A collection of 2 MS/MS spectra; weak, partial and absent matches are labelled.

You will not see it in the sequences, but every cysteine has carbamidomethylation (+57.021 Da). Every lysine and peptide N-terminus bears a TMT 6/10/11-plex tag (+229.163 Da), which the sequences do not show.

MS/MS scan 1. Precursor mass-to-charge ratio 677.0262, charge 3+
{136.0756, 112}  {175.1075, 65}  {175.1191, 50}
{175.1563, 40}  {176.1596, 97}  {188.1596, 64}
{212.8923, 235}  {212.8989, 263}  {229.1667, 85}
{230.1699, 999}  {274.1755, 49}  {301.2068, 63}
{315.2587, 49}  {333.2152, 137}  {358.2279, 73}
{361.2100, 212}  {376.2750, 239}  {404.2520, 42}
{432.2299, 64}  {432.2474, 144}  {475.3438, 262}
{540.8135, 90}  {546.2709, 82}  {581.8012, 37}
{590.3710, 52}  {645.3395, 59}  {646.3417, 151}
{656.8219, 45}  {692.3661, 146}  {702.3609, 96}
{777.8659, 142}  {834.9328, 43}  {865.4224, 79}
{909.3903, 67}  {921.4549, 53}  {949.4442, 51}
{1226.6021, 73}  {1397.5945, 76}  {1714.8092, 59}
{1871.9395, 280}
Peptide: AENSAGHDQ[Deamidated]VSIDVK
P(correct): 60%
Runners-up: AEN[Deamidated]SAGHDQVSIDVK, probability 5%; none of these, probability 35%
Fragment annotation for the first candidate: 230.1699 is whole tag; 301.2068 is b1; 376.2750 is y1; 475.3438 is y2; 590.3710 is y3; 702.3609 is b5; 777.8659 is b13^2

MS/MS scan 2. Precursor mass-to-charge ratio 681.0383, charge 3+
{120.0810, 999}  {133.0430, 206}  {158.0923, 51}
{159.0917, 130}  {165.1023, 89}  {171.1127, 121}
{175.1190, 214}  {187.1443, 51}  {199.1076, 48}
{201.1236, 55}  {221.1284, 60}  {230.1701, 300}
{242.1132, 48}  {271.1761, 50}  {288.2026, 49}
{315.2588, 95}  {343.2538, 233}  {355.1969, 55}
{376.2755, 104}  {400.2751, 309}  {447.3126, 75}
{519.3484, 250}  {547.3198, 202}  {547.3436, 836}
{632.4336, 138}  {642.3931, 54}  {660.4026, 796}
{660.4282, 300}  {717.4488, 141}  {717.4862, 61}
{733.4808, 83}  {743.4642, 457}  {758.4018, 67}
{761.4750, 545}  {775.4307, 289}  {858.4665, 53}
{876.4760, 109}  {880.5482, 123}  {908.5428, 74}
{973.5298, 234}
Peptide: LGFLTFCPTN[Deamidated]LGTTIR
P(correct): 99%
Backbone bonds with an ion: 13 of 15; Order taken from the database: G12-T14
Fragment annotation: 120.0810 is imm. F; 133.0430 is imm. C(cam); 158.0923 is y1-NH3; 171.1127 is internal LG; 175.1190 is y1; 199.1076 is internal PT; 230.1701 is whole tag; 271.1761 is y2-NH3; 288.2026 is y2; 315.2588 is a1; 343.2538 is b1; 400.2751 is b2; 519.3484 is a3; 547.3198 is y5; 547.3436 is b3; 632.4336 is a4; 642.3931 is y6-H2O; 660.4026 is y6; 660.4282 is b4; 733.4808 is a5; 743.4642 is b5-H2O; 758.4018 is y7-NH3; 761.4750 is b5; 775.4307 is y7; 858.4665 is y8-H2O; 876.4760 is y8; 880.5482 is a6; 908.5428 is b6; 973.5298 is y9

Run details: Experimental condition: organism: Eulimnogammarus verrucosus; material: whole body; setting: lake littoral, field collected. Protease: trypsin. The measurements were made on Q Exactive HF. Where isotope peaks gave a fragment's charge, it was converted to its singly charged m/z.